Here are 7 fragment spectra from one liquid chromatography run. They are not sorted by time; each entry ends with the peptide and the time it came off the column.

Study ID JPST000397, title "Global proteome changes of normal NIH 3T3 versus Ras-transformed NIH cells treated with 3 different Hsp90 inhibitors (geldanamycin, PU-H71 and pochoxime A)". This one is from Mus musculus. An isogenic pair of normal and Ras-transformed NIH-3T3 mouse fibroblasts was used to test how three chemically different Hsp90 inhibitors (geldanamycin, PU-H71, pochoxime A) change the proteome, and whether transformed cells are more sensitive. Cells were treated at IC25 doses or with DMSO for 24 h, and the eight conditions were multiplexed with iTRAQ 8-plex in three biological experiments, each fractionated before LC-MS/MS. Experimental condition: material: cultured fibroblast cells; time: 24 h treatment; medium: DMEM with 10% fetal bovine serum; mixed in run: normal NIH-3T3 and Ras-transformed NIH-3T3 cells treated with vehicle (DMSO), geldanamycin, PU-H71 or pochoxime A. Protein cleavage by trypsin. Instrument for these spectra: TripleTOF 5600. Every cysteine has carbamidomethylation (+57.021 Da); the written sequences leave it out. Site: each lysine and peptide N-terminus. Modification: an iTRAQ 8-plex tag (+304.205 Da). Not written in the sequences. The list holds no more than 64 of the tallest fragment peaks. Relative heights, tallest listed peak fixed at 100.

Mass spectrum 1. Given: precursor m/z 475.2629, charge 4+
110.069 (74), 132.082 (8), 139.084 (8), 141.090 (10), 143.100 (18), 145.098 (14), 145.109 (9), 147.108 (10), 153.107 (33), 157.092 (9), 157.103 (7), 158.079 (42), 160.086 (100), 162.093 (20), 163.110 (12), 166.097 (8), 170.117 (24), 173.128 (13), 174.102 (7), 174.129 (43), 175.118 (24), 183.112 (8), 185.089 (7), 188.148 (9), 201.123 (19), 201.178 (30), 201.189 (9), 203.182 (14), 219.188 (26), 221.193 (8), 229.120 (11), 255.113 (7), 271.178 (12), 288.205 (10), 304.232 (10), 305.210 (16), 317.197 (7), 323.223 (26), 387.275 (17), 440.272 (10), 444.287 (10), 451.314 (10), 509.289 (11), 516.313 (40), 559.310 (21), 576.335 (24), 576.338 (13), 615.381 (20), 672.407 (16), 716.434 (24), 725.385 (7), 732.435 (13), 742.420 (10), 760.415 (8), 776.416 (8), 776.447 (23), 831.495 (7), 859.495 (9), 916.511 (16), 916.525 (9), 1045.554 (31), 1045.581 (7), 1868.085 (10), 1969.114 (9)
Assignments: 175.118 (y1) | 288.205 (y2) | 387.275 (y3) | 516.313 (y4) | 615.381 (y5) | 716.434 (y6) | 576.338 (b2) | 760.415 (b4) | 859.495 (b5) | 916.511 (b6) | 1045.554 (b7) | 271.178 (y2-NH3) | 559.310 (b2-NH3) | 742.420 (b4-H2O) | 831.495 (a5) | 110.069 (Imm-H) | 305.210 (cleaved tag)
Likeliest peptide: RDPSVGEHTVEVLR (confidence 99%)
Eluted at 19.5 min

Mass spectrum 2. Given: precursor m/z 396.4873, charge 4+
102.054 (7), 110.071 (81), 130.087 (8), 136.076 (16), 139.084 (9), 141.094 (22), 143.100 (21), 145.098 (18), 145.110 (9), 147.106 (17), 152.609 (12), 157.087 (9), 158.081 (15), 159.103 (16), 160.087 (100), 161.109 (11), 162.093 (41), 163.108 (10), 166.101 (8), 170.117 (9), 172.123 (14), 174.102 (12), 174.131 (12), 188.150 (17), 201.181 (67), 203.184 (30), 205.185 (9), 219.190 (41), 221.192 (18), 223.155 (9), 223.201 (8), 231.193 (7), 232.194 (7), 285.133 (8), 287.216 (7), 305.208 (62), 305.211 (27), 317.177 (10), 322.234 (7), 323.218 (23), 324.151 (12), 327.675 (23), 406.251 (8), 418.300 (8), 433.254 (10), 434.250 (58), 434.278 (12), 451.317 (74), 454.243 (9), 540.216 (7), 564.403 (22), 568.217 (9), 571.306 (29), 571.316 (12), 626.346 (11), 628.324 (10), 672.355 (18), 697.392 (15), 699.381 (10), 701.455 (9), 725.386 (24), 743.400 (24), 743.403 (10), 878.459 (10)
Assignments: 451.317 (y1) | 564.403 (y2) | 434.250 (b1) | 571.316 (b2) | 672.355 (b3) | 743.400 (b4) | 327.675 (b3-H2O^2) | 725.386 (b4-H2O) | 102.054 (Imm-E) | 110.071 (Imm-H) | 136.076 (Imm-Y) | 305.211 (cleaved tag)
Likeliest peptide: EHTAYLIK (confidence 99%)
Eluted at 20.9 min

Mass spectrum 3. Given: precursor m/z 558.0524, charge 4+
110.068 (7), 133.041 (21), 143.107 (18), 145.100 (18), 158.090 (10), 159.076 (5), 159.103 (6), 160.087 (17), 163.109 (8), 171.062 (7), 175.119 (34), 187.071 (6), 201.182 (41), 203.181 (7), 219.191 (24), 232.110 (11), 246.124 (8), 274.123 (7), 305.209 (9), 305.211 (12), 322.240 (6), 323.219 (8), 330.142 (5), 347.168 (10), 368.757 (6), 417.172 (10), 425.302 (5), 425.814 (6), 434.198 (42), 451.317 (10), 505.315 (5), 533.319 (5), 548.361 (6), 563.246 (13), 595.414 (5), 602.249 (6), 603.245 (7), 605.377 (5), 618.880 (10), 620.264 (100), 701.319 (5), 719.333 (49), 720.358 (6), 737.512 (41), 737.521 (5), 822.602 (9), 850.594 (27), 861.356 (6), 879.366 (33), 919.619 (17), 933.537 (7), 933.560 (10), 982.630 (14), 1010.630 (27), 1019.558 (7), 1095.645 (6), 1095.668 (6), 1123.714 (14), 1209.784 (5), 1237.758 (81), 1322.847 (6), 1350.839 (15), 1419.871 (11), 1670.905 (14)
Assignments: 175.119 (y1) | 347.168 (y3) | 434.198 (y4) | 563.246 (y5) | 620.264 (y6) | 719.333 (y7) | 879.366 (y8) | 737.512 (b1) | 850.594 (b2) | 1010.630 (b3) | 1123.714 (b4) | 1237.758 (b5) | 1350.839 (b6) | 158.090 (y1-NH3) | 330.142 (y3-NH3) | 417.172 (y4-NH3) | 602.249 (y6-H2O) | 701.319 (y7-H2O) | 861.356 (y8-H2O) | 822.602 (a2) | 982.630 (a3) | 1322.847 (a6) | 159.076 (internal-GE-CO) | 187.071 (internal-GE) | 274.123 (internal-LC) | 305.211 (cleaved tag)
Likeliest peptide: KLCLNICVGESGDR (confidence 99%)
Eluted at 31.0 min

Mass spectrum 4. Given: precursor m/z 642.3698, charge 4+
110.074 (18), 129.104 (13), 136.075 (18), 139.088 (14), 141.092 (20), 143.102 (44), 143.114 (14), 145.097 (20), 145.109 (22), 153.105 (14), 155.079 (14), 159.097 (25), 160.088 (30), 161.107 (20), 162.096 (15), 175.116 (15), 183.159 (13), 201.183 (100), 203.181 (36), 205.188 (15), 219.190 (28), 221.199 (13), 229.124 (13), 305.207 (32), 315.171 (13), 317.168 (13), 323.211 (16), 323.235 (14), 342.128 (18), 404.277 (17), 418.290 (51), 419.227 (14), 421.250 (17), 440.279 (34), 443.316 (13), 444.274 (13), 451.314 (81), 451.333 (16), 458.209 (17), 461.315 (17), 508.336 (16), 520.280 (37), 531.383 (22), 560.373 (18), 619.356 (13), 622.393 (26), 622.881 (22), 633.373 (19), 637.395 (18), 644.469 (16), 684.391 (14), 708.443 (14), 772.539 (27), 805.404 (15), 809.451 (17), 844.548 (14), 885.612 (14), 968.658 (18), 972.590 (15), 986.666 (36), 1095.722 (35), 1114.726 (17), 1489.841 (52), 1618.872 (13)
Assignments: 451.314 (y1) | 637.395 (y2) | 708.443 (y3) | 461.315 (b1) | 560.373 (b2) | 772.539 (b4) | 885.612 (b5) | 443.316 (b5^2) | 986.666 (b6) | 1114.726 (b7) | 622.393 (b8^2) | 1489.841 (b10) | 809.451 (b12^2) | 968.658 (b6-H2O)
Likeliest peptide: RVVLLTQEMDAGIQAWK (confidence 99%)
Eluted at 46.5 min

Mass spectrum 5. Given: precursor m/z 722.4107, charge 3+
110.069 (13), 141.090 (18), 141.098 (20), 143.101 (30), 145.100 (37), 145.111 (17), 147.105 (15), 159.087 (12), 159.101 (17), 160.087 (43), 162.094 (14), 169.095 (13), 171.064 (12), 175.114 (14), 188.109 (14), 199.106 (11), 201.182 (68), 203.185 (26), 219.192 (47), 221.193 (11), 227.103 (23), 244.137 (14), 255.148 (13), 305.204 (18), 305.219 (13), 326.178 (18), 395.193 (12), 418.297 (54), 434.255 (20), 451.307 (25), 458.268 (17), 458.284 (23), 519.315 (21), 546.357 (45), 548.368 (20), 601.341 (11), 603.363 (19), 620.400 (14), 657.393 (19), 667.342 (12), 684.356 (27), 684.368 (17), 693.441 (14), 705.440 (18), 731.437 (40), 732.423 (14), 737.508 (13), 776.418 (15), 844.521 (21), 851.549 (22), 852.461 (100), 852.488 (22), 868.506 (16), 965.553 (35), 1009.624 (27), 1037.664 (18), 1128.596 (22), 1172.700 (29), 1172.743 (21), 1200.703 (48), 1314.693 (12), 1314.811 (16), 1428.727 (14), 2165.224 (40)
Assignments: 458.268 (y4) | 684.368 (y6) | 852.461 (y8) | 965.553 (y9) | 1128.596 (y10) | 1314.693 (y11) | 1428.727 (y12) | 737.508 (b1) | 851.549 (b2) | 519.315 (b3^2) | 1200.703 (b4) | 657.393 (b5^2) | 255.148 (y2-NH3) | 667.342 (y6-NH3) | 732.423 (b7-H2O^2) | 1009.624 (a3) | 1172.700 (a4) | 2165.224 (parent) | 395.193 (internal-PAPE)
Likeliest peptide: KNWYLPAPEVSPR (confidence 99%)
Eluted at 32.2 min

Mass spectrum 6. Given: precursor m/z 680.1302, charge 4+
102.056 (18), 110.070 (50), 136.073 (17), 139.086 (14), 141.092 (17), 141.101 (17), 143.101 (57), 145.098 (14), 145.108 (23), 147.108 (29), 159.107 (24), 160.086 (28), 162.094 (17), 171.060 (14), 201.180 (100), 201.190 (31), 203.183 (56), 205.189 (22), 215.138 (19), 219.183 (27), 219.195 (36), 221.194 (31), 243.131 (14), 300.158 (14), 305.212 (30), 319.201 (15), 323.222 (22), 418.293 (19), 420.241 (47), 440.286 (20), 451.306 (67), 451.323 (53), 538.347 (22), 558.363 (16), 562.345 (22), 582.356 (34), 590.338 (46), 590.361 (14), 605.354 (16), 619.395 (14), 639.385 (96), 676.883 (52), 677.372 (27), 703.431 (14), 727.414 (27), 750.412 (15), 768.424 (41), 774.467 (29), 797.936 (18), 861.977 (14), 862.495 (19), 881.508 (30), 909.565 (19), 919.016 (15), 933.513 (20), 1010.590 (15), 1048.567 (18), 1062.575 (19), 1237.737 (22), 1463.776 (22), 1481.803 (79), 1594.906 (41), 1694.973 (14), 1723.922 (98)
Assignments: 451.323 (y1) | 582.356 (y2) | 639.385 (y3) | 768.424 (y4) | 881.508 (y5) | 420.241 (b1) | 909.565 (b3) | 1010.590 (b4) | 562.345 (b5^2) | 1237.737 (b6) | 676.883 (b7^2) | 1481.803 (b8) | 1594.906 (b9) | 797.936 (b9^2) | 1723.922 (b10) | 919.016 (b11^2) | 750.412 (y4-H2O) | 1463.776 (b8-H2O) | 300.158 (internal-IEG) | 102.056 (Imm-E) | 305.212 (cleaved tag)
Likeliest peptide: DGKTLNDELEIIEGMK (confidence 99%)
Eluted at 43.9 min

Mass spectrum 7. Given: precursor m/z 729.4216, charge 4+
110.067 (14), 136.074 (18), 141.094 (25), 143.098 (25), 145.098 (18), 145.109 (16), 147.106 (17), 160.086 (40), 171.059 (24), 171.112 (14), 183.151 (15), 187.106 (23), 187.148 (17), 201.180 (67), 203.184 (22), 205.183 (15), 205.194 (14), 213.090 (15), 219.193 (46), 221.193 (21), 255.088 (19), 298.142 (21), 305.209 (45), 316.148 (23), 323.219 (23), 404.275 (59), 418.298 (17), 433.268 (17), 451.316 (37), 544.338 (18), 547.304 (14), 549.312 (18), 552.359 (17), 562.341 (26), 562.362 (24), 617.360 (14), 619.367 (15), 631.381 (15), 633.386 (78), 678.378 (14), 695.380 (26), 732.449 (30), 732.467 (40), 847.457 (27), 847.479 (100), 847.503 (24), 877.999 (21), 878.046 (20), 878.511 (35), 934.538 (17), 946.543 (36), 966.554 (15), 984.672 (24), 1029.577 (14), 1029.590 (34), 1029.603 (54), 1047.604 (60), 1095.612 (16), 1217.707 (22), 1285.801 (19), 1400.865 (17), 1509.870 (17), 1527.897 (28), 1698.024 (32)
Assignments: 451.316 (y1) | 552.359 (y2) | 984.672 (y3) | 1285.801 (y6) | 1527.897 (y8) | 1698.024 (y10) | 877.999 (y11^2) | 934.538 (y12^2) | 404.275 (b1) | 562.341 (b3) | 633.386 (b4) | 732.449 (b5) | 847.479 (b6) | 946.543 (b7) | 1047.604 (b8) | 1217.707 (b10) | 1509.870 (y8-H2O) | 544.338 (b3-H2O) | 1029.590 (b8-H2O) | 316.148 (internal-DVT) | 305.209 (cleaved tag)
Likeliest peptide: VTGAVDVTLGAVQNSVDKTK (confidence 99%)
Eluted at 44.0 min